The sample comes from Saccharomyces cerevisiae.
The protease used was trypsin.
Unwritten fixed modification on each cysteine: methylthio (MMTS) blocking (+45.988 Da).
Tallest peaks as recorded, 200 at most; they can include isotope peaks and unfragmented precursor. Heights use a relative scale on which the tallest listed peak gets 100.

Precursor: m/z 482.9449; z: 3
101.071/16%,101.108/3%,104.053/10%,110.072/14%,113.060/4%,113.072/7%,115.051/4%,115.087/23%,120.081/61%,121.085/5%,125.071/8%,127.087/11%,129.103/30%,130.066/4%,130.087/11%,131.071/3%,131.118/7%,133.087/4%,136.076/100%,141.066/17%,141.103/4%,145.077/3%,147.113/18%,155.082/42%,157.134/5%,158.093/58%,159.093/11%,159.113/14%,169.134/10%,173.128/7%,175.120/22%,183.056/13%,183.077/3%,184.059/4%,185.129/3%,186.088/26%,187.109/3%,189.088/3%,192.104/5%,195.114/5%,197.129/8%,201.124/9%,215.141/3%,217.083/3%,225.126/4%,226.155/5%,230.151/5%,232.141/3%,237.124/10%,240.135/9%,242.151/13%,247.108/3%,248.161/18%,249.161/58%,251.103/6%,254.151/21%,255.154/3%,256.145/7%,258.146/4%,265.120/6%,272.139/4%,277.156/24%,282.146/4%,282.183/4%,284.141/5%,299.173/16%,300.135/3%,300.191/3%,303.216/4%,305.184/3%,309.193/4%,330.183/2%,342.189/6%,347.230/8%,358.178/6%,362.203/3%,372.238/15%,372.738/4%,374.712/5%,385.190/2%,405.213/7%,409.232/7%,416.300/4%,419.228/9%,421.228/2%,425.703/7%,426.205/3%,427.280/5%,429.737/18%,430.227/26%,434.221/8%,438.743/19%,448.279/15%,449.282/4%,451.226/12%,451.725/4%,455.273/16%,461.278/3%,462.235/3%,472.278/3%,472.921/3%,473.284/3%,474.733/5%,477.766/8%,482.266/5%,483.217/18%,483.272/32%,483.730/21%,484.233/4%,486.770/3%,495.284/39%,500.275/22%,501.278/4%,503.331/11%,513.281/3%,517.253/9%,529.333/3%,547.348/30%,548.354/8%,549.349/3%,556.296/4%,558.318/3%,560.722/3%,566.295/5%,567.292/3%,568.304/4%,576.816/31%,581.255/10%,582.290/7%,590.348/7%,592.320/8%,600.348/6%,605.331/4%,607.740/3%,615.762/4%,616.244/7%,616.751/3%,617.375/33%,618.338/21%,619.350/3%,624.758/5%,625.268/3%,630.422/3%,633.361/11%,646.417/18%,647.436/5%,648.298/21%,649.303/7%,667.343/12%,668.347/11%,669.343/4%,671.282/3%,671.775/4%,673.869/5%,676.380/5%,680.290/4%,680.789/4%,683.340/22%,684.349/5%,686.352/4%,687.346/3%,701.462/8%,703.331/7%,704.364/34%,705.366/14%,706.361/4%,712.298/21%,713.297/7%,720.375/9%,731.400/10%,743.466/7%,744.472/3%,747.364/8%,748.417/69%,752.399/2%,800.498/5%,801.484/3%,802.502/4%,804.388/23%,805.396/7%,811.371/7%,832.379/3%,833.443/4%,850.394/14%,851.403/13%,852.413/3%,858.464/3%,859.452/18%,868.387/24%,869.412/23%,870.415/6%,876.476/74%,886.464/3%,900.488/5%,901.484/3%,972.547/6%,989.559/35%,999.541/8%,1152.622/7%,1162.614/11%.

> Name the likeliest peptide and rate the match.
KEEIFGPVVTVTK, 0.99

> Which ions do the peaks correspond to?
* 101.108 = a1+
* 120.081 = F immonium
* 121.085 = F immonium isotope
* 129.103 = y1-H2O+
* 130.087 = y1-NH3+
* 147.113 = y1+
* 230.151 = a2+
* 240.135 = b2-H2O+
* 248.161 = y2+
* 258.146 = b2+
* 347.230 = y3+
* 372.238 = y7++
* 372.738 = y7++ isotope
* 448.279 = y4+
* 449.282 = y4+ isotope
* 472.278 = a4+
* 500.275 = b4+
* 501.278 = b4+ isotope
* 529.333 = y5-H2O+
* 547.348 = y5+
* 548.354 = y5+ isotope
* 646.417 = y6+
* 686.352 = b6-H2O+
* 704.364 = b6+
* 705.366 = b6+ isotope
* 743.466 = y7+
* 744.472 = y7+ isotope
* 800.498 = y8+
* 900.488 = b8+
* 901.484 = b8+ isotope